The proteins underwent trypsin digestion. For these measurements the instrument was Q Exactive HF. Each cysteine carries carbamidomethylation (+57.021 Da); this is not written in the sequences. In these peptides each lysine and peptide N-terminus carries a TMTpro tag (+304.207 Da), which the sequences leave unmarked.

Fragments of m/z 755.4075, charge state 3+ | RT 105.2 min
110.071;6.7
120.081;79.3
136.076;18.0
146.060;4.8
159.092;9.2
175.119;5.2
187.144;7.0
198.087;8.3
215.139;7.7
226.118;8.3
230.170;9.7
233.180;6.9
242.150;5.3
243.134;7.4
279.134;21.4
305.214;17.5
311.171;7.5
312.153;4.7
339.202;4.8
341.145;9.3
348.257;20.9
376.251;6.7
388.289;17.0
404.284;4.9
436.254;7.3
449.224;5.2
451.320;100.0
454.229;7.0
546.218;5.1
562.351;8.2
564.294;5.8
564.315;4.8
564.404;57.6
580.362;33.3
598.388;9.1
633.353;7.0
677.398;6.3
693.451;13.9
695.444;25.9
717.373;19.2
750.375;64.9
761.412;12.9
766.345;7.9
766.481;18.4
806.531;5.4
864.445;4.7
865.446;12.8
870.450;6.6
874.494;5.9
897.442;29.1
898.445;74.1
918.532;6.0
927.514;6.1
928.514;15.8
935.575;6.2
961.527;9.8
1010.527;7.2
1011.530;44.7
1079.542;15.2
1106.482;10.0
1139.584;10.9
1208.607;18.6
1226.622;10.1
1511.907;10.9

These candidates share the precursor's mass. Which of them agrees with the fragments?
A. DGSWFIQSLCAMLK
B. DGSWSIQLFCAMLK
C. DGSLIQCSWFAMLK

Choice A, DGSWFIQSLCAMLK. b and y ions with a match: 8 for A, 6 for B and 6 for C.

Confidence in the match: 0.99
Interpreted peaks: 120.081 = imm. F, 159.092 = imm. W, 242.150 = internal IQ, 305.214 = tag ion, 451.320 = y1, 564.294 = b3, 564.404 = y2, 695.444 = y3, 750.375 = b4, 766.481 = y4, 897.442 = b5, 1010.527 = b6